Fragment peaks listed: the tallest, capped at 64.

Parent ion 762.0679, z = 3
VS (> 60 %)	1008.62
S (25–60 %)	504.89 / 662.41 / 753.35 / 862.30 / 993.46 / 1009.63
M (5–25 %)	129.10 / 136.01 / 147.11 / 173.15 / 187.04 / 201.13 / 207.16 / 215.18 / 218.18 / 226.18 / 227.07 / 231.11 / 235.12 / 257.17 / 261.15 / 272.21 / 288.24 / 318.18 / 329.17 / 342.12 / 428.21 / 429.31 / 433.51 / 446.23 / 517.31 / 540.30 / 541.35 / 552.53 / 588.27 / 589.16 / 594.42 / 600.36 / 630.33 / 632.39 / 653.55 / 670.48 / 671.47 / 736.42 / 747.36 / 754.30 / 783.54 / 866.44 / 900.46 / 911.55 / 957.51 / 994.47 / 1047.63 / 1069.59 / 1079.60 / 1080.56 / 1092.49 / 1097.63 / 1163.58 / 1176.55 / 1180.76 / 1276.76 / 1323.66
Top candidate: KAEAEAATGAGFTAPQIELVGPR - low / KAEAEAATGAGFTAPQLELVGPR - low
Measured neutral mass: 2283.182 Da
Labelled peaks (best match): y9 1008.62, y9^2 504.89, y9 iso1 1009.63, b11 957.51, y7 783.54, y3 or b3 329.17, b13-H2O^2 594.42, y5 541.35, y10 1079.60, b10 900.46, y8 911.55, y10 iso1 1080.56, y6 670.48, y11 1180.76, b6 600.36, b14 1276.76, y10^2 540.30, y2 272.21, y4 428.21

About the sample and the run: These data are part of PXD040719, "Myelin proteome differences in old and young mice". The sample was obtained from Mus musculus. The study asks how the peripheral nerve myelin proteome changes with ageing in mice. Myelin fractions were isolated from pooled sciatic nerves of young (2-3 months) and old (18 months) mice, with three pools per age, and analysed by label-free proteomics. The sample: strain: C57BL/6J; material: sciatic nerve myelin fraction (pooled nerves); extract: myelin isolated by sucrose gradient ultracentrifugation. Enzyme used for proteolysis: trypsin. The peptide ions were fragmented by HCD; the mass spectrometer was Orbitrap Fusion Lumos. Expect fragment mass errors of up to 0.5 m/z.